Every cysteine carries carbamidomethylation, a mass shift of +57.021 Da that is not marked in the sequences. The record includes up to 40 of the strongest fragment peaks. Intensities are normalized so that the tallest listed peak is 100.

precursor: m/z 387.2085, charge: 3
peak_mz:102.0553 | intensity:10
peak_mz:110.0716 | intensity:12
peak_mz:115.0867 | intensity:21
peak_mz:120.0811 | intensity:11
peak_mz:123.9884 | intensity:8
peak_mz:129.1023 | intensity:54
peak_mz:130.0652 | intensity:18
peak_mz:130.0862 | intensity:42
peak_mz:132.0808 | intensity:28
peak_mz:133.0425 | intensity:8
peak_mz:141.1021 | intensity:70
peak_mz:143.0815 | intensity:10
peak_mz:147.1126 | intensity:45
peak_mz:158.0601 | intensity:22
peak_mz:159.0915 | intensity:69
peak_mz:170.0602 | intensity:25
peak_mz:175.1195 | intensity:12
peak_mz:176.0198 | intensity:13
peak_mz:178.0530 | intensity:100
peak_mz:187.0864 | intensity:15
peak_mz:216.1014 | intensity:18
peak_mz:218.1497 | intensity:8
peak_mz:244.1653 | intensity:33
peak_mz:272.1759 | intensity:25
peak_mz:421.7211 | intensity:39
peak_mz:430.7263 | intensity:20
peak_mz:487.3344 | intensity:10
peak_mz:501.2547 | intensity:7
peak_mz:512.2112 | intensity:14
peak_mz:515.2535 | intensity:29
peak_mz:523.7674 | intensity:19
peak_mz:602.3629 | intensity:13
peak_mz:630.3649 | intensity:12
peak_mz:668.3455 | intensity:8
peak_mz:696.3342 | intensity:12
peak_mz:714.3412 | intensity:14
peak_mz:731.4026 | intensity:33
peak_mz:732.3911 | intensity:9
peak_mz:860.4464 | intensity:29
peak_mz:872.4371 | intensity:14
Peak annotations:
| m/z | ion |
|---|---|
| 147.1126 | y1 +K |
| 218.1497 | y2 +A |
| 487.3344 | y4 +RL |
| 602.3629 | y5 +D |
| 731.4026 | y6 +E |
| 860.4464 | y7 +E |
| 430.7263 | y7 2+ |
| 523.7674 | y8 2+ +W |
| 129.1023 | y1-H2O |
| 130.0862 | y1-NH3 |
| 421.7211 | y7-H2O 2+ |
| 515.2535 | y8-NH3 2+ |
| 272.1759 | a2 |
| 102.0553 | imm. E |
| 159.0915 | imm. W |
Peptide: LWEEDRLAK
Match confidence: very high
Theoretical neutral mass: 1158.6033 Da
Mass error: +0.3 ppm
Share of listed intensity explained: 46%
Cleavages seen: 7 of 8
From protein: Cilia- and flagella-associated protein 53 (CFAP53, Q96M91)
Residues: 204-212
Protein's organism: Homo sapiens
Measured neutral mass: 1158.604 Da
Residues whose order the peaks leave open: R6-L7

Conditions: The analysed material came from Homo sapiens. The sample was digested using trypsin. Fragmentation by HCD.